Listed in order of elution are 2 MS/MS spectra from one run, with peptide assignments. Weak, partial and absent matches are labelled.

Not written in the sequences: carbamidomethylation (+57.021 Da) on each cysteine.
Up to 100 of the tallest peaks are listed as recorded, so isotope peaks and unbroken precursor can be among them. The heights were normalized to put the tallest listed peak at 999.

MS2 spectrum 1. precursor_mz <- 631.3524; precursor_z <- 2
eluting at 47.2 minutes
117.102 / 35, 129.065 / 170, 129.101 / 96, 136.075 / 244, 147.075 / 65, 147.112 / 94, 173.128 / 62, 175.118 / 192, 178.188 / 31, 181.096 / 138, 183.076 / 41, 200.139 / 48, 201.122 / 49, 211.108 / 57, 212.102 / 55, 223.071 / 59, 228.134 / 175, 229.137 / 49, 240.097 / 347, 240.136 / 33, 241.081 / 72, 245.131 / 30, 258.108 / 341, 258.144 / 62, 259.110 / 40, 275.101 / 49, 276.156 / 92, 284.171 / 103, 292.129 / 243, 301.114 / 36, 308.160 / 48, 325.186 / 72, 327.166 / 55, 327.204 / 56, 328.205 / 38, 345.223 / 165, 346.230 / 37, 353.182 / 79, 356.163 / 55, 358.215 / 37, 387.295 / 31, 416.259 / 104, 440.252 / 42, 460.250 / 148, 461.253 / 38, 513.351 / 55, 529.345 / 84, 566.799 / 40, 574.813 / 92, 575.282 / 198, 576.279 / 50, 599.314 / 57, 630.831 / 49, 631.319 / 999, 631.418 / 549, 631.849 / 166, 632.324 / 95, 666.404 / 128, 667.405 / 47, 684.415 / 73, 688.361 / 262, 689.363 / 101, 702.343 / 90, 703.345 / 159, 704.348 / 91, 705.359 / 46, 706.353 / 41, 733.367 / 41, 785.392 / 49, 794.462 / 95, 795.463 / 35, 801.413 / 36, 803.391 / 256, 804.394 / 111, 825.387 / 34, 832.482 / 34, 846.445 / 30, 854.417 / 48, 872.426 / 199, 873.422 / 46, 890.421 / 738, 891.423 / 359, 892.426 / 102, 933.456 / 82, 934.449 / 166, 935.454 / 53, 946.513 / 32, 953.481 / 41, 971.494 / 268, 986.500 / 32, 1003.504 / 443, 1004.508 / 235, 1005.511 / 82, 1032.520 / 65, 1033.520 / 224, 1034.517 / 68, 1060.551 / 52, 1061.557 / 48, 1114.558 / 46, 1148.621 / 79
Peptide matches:
  ISD[Dehydrated]GIQHLGALR	speculative, 30%
Fragment annotation:
y1+: 175.118
y4+: 416.259
y5+: 529.345
y6+: 666.404
y7+: 794.462
y11+: 1148.621
y11++: 574.813
b2+: 201.122
b7+: 733.367
b8+: 846.445
y6-NH3++: 325.186
a2+: 173.128
y6+ isotope: 667.405
y7+ isotope: 795.463

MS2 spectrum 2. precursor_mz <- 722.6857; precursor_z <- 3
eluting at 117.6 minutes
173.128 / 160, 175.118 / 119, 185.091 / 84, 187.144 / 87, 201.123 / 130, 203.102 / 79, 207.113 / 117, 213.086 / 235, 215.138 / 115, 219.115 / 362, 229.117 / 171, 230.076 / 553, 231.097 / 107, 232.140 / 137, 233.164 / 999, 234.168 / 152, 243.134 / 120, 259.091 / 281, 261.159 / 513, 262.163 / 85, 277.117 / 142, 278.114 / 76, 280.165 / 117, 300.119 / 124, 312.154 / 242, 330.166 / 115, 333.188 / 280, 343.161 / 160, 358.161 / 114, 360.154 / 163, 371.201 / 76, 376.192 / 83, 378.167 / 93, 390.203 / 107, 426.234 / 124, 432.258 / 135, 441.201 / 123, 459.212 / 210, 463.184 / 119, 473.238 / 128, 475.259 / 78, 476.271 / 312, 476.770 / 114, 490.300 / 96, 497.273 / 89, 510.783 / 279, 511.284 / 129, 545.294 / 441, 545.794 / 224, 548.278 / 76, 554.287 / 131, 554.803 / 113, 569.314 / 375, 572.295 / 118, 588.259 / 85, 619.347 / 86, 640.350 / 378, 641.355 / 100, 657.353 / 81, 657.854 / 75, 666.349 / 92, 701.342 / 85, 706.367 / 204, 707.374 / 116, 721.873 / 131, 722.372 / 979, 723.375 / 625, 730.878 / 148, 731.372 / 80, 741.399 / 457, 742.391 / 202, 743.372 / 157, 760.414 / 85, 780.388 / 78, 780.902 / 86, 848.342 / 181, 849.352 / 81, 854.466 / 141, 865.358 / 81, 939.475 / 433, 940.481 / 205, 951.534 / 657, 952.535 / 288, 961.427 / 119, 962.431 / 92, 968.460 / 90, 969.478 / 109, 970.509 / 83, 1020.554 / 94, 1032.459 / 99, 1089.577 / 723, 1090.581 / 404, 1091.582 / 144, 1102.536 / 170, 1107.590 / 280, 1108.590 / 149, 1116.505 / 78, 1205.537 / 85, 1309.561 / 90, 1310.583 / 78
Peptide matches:
  LFETVEELSS[Phospho]PLTAHVTGR	firm, 98%
PTMs: phosphorylation on S10 | Calculated monoisotopic mass: 2165.0406 Da | Mass error: -2.4 ppm | Residues the ladder does not order: L1-F2, T4-S10, P11-L12
Fragment annotation:
y1+: 175.118
y2+: 232.140
y3+: 333.188
y4+: 432.258
y5+: 569.314
y6+: 640.350
y7+: 741.399
y7++: 371.201
y9+: 951.534
y9++: 476.271
b2+: 261.159
b3+: 390.203
y10-H3PO4+: 1020.554
y10-H3PO4++: 510.783
y11-H3PO4+: 1107.590
b4-H2O+: 473.238
b6-H2O+: 701.342
a2+: 233.164
ETV-H2O internal: 312.154
ETV internal: 330.166
VEE internal: 358.161
FET-H2O internal: 360.154
FET internal: 378.167
a2+ isotope: 234.168
b2+ isotope: 262.163
y9++ isotope: 476.770
y10-H3PO4++ isotope: 511.284
y6+ isotope: 641.355
y9+ isotope: 952.535
y11-H3PO4+ isotope: 1108.590

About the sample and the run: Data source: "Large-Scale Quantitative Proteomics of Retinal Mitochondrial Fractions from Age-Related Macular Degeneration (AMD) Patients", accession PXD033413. Sample origin: Homo sapiens. Conditions of this sample: material: retinal pigment epithelium, organelle-enriched fraction; clinical group: early AMD (Minnesota Grading System stage 2). Protein digestion was performed with trypsin. Mass spectrometer used: Orbitrap Fusion Lumos.